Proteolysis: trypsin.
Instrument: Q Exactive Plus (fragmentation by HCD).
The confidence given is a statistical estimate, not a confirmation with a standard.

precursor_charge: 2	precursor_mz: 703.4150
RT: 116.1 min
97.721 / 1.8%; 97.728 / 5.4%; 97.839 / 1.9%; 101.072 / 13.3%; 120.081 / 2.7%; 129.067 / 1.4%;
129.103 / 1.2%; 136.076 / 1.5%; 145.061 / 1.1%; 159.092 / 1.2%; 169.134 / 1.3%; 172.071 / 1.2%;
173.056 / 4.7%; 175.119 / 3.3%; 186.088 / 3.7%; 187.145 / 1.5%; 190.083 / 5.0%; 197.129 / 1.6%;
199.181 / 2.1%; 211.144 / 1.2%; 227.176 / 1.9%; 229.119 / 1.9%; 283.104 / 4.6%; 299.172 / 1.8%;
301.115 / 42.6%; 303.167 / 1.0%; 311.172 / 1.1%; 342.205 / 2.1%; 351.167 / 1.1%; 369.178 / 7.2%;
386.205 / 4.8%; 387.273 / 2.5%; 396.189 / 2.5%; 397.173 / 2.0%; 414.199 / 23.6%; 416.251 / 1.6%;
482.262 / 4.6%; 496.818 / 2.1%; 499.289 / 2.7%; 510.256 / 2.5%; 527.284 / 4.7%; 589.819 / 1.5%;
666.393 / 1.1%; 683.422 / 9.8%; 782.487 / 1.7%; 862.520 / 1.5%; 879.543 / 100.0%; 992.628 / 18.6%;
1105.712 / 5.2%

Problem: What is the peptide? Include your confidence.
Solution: DGQILPVPNVVVR
Est. probability: 0.99
Other contenders: none

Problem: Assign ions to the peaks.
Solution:
101.072  immonium Q
145.061  a2
169.134  internal PV-CO
173.056  b2
175.119  y1
186.088  internal GQ
197.129  internal PV
199.181  internal IL-CO
211.144  internal LP
227.176  internal IL
283.104  b3-H2O
299.172  internal GQI
301.115  b3
311.172  internal VPN
386.205  a4
396.189  b4-H2O
397.173  b4-NH3
414.199  b4
496.818  y9++
499.289  a5
510.256  b5-NH3
527.284  b5
666.393  y6-NH3
683.422  y6
782.487  y7
862.520  y8-NH3
879.543  y8
992.628  y9
1105.712  y10

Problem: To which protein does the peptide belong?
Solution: Protein RCC2 (Rcc2, Q8BK67), residues 319 to 331.

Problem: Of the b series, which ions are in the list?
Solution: b2, b3, b4 and b5.

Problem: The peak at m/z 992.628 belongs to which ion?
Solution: The peak at m/z 992.628 belongs to y9, i.e. the last 9 residues (LPVPNVVVR), charge 1+.